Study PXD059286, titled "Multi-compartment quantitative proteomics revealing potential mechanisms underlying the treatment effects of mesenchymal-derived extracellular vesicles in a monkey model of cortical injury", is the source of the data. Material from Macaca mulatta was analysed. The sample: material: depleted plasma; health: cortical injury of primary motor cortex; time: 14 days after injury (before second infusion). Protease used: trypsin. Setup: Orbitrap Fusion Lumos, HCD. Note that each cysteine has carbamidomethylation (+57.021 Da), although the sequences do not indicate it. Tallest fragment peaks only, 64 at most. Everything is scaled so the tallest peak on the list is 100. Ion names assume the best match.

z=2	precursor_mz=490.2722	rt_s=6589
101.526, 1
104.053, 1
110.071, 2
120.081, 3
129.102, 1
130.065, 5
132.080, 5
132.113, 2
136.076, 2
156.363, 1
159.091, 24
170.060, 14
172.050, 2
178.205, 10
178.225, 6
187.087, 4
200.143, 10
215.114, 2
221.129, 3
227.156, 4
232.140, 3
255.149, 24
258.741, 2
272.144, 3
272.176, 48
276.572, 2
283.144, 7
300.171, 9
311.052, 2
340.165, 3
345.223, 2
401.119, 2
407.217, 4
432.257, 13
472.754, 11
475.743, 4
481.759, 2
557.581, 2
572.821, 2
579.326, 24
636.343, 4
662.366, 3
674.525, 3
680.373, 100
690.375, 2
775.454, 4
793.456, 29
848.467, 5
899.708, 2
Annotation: y2+ at 232.14, y3+ at 345.22, y4+ at 432.26, y5+ at 579.33, y6+ at 680.37, y7+ at 793.46, b2+ at 300.17, y2-NH3+ at 215.11, y6-H2O+ at 662.37, y7-H2O+ at 775.45, a2+ at 272.18, precursor-NH3++ at 481.76, F immonium at 120.08, W immonium at 159.09
Proposed sequence: WLTFSLGR (firm, 99%)
PTMs: none
Chemical formula: C47H70N12O11
Calculated monoisotopic mass: 978.5287 Da
Matched intensity: 63%
Cleavages seen: 6 of 7
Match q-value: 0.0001
Measured neutral mass: 978.530 Da